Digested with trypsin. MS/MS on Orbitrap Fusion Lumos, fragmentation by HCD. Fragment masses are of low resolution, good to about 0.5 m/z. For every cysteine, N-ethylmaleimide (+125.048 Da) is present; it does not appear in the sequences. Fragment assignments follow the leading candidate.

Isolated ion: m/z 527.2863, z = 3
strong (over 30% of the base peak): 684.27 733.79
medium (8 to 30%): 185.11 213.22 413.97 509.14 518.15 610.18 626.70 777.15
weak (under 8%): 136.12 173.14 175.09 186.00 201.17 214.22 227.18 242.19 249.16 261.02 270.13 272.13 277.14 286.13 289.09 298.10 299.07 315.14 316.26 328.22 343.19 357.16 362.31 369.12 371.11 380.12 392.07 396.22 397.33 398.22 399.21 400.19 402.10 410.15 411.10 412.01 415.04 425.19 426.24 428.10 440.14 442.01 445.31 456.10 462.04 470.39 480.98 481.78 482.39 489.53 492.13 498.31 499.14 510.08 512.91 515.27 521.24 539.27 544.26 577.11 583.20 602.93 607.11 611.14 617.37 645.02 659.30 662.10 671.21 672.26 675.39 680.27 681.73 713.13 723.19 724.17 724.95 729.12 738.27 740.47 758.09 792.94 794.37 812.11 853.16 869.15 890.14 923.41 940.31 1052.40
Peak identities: 402.10 y3 +INR, 539.27 y4 +H, 610.18 y5 +A, 723.19 y6 +I, 794.37 y7 +A, 923.41 y8 +E, 1052.40 y9 +E, 583.20 y10++ +L, 626.70 y11++ +S, 684.27 y12++ +D, 733.79 y13++ +V, 213.22 b2 +IV, 328.22 b3 +D, 185.11 a2, 518.15 y9-NH3++ or y9-H2O++, 611.14 y5 13C, 724.17 y6 13C
Call: IVDSLEEAIAHINR
ID confidence: 99%
Modified residues: none
Precursor mass error: +0.3 ppm
Bonds covered: 11 of 13
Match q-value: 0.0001